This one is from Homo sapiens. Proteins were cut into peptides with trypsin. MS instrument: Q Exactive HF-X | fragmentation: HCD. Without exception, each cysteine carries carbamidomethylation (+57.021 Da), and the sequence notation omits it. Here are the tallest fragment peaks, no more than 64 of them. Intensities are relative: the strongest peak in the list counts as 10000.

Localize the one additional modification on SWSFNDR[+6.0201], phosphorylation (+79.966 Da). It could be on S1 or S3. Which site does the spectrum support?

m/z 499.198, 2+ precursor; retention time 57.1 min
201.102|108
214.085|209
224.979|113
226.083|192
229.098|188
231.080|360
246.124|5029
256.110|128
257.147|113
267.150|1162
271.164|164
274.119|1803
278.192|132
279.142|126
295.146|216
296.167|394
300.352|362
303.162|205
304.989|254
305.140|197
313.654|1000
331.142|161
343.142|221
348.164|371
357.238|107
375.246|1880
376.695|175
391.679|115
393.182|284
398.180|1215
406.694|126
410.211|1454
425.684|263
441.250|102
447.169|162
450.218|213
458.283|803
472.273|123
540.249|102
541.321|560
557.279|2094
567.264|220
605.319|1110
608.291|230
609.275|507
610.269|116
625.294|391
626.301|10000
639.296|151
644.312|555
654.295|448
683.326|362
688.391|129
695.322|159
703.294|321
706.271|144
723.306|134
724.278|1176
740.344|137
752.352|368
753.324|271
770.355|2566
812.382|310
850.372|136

Compatible with b2 at 274.119 and y5 at 724.278: S3. Not compatible: S1. The position is S3, as in SWS[+79.9663]FNDR[+6.0201].

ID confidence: 99%
Ions assigned: 296.167 y2; 410.211 y3; 557.279 y4; 279.142 y4++; 724.278 y5; 274.119 b2; 393.182 y3-NH3; 540.249 y4-NH3; 626.301 y5-H3PO4; 706.271 y5-H2O; 313.654 y5-H3PO4++; 812.382 y6-H3PO4; 406.694 y6-H3PO4++; 447.169 y6-NH3++; 256.110 b2-H2O; 343.142 b3-H3PO4; 246.124 a2